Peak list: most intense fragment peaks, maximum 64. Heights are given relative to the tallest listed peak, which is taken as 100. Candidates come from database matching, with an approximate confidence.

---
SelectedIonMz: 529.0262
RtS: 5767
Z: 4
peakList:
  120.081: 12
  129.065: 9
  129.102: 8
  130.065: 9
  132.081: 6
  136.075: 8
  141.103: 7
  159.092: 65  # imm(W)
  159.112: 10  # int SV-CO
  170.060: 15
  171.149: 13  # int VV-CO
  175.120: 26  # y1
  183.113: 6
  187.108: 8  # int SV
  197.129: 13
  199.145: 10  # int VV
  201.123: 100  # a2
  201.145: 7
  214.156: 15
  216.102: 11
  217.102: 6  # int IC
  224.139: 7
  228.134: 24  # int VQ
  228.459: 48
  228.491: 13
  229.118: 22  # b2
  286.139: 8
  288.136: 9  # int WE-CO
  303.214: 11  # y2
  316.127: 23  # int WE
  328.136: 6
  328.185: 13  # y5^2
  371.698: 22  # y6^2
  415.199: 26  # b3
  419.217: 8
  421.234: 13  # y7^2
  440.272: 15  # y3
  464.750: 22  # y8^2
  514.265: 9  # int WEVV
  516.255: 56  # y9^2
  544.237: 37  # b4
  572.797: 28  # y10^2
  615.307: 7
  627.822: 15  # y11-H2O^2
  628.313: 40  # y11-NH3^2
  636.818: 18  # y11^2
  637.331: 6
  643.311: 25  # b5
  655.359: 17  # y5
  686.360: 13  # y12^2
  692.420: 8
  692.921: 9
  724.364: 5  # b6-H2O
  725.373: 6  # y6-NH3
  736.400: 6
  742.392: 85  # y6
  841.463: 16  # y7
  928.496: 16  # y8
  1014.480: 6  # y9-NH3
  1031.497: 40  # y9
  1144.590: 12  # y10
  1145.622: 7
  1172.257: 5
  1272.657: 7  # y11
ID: DLWEVVVQICSVSSQHKR (firm)
Molecular formula: C92H149N27O28S
Precursor error: -1.4 ppm
Protein match: Integrator complex subunit 8 (INTS8, Q75QN2)
Taxon: Homo sapiens
Precursor neutral mass: 2112.076 Da

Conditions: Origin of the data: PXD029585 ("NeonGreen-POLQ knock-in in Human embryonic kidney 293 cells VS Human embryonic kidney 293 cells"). Origin (species): Homo sapiens. Proteins were digested with trypsin. The peptide ions were fragmented by HCD; the mass spectrometer was Orbitrap Exploris 480.